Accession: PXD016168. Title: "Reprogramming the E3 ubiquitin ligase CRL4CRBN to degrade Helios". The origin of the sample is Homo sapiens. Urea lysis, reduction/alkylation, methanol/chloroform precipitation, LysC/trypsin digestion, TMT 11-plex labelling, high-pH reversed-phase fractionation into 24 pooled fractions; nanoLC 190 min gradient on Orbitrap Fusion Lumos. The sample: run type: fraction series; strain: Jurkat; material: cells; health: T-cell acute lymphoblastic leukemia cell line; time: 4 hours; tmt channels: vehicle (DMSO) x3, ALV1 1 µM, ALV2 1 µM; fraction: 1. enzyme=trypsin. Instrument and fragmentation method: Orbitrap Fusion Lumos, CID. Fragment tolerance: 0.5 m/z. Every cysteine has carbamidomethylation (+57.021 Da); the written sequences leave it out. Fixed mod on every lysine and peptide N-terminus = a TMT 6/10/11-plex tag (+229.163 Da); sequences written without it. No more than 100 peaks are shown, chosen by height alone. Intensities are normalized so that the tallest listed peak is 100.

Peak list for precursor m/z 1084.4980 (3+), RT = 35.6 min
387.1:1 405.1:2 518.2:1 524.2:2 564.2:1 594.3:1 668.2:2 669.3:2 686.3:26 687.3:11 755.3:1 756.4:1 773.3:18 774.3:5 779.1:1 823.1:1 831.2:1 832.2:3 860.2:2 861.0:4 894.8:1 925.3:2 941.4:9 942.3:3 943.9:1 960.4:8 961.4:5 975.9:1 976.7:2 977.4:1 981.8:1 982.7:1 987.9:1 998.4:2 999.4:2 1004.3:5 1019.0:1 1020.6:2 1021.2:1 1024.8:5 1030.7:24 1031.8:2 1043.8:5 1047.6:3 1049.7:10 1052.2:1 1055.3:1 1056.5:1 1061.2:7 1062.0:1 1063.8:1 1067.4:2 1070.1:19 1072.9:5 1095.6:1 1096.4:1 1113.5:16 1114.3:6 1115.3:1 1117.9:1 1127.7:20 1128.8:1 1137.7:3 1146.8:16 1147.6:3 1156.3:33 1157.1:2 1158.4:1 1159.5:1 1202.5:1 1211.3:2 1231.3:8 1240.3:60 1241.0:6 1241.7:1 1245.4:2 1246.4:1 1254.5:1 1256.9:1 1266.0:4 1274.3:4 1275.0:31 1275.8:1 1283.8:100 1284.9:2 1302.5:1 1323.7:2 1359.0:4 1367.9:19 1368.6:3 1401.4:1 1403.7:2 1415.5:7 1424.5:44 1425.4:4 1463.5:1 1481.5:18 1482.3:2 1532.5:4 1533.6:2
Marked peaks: 405.1: y(4), 668.2: y(7)-H2O, 686.3: y(7), 773.3: y(8), 941.4: y(10), 960.4: b(7), 961.4: b(7) isotope, 1020.6: b(18)++, 1047.6: y(22)++, 1070.1: b(19)++, 1113.5: y(12), 1114.3: y(12) isotope, 1127.7: b(20)++, 1137.7: y(24)-H2O++, 1146.8: y(24)++, 1156.3: b(21)++, 1240.3: b(23)++, 1283.8: b(24)++, 1367.9: b(26)++, 1424.5: b(27)++, 1481.5: b(28)++, 1532.5: b(13), 1533.6: b(13) isotope
Suggested sequence: EQAEGSEPTSGTEGPEHSVN[+0.9840]GPASPALNQGS
Confidence: 95%
PTMs: deamidation on N20 | Calculated mass: 3250.4701 Da | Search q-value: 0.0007 | Taxon: Homo sapiens | Order not fixed by the main ion series: E1-E7, P8-T9, S10-E13, G14-S18, P22-A23, P25-A26, Q29-S31